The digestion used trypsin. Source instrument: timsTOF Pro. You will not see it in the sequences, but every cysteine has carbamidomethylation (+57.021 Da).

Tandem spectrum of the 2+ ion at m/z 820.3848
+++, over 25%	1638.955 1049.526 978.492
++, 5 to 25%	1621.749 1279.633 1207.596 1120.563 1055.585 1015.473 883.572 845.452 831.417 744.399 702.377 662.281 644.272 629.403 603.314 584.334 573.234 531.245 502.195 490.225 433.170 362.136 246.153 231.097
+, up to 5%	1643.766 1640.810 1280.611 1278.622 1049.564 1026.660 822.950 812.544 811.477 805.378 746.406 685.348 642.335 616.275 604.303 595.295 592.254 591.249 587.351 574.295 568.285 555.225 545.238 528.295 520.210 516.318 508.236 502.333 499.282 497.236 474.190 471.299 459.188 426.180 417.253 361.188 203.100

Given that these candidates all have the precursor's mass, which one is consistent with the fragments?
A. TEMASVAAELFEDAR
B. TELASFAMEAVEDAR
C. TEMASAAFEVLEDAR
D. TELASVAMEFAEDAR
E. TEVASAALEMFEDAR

Option C.

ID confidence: secure, 99%
Annotation: y2 (246.153), y3 (361.188), y4 (490.225), y5 (603.314), y6 (702.377), y7 (831.417), y8 (978.492), y9 (1049.526), y10 (1120.563), y11 (1207.596), y11(2+) (604.303), y12 (1278.622), b2 (231.097), b3 (362.136), b4 (433.170), b5 (520.210), b6 (591.249), b7 (662.281), y6-NH3 (685.348), y11-H2O(2+) (595.295), b5-H2O (502.195), b6-H2O (573.234), b7-H2O (644.272), a2 (203.100), y12 iso1 (1279.633)